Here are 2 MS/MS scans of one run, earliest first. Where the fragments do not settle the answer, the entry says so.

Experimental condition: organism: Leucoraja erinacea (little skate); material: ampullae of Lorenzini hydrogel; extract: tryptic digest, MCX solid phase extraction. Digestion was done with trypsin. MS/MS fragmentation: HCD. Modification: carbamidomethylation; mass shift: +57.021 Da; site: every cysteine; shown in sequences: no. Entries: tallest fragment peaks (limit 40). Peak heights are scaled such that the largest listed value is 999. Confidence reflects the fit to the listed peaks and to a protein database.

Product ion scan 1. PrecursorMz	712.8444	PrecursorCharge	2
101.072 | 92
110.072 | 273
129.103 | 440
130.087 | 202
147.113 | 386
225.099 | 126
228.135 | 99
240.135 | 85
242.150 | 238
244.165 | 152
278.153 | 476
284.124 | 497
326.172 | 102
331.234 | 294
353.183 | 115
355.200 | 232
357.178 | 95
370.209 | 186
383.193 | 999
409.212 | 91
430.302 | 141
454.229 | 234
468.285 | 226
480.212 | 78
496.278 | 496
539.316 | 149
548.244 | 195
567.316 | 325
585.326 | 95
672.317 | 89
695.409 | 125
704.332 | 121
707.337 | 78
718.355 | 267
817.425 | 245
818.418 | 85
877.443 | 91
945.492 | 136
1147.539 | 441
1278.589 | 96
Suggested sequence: RFD[Methyl]DAVVQSDMK [35%]; or RFDD[Methyl]AVVQSDMK [35%]; or R[Methyl]FDDAVVQSDMK [15%]
From protein: Heat shock cognate 71 kDa protein (HSPA8, P11142); Neutral mass: 1423.674 Da
Fragment ions (best match):
ion	m/z
Q immonium	101.072
y1-H2O	129.103
y1-NH3	130.087
y1	147.113
y2	278.153
b7++	409.212
y4	480.212
b4	548.244
precursor-NH3++	704.332
y6	707.337
b6	718.355
b7	817.425
y8	877.443
b8	945.492
b10	1147.539
b11	1278.589

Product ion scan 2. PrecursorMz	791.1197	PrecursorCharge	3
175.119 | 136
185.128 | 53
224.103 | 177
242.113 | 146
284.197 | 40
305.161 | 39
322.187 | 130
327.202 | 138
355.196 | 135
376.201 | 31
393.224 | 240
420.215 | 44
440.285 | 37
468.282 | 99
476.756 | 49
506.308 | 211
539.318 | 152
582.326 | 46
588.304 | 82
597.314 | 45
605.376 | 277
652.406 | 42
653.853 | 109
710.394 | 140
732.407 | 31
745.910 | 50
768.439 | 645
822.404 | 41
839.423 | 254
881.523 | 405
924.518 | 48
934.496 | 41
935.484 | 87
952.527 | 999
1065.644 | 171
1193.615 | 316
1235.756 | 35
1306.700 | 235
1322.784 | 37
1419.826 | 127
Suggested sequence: [Delta:H(2)C(2)]-KLNEAQEIPSGLLALYVLAFR [85%]
Modifications: an acetaldehyde adduct on the N-terminus; Intensity explained: 77%; From protein: Transcobalamin 1 (TCN1, A0A0B4UD87); Neutral mass: 2370.337 Da
Fragment ions:
ion	m/z
y1	175.119
LA internal	185.128
PSG-H2O internal	224.103
PSG internal	242.113
GLL internal	284.197
y2-NH3	305.161
y2	322.187
IPSG internal	355.196
y3-NH3	376.201
y3	393.224
b7++	420.215
PSGLL internal	468.282
b8++	476.756
y4	506.308
PSGLLA internal	539.318
b5	582.326
b11-H2O++	588.304
b11++	597.314
y5	605.376
b12++	653.853
b14++	745.910
y6	768.439
b7-NH3	822.404
b7	839.423
y7	881.523
b17-H2O++	924.518
b8-H2O	934.496
b8-NH3	935.484
y9	1065.644
b11	1193.615
y11	1235.756
b12	1306.700
y12	1322.784
y13	1419.826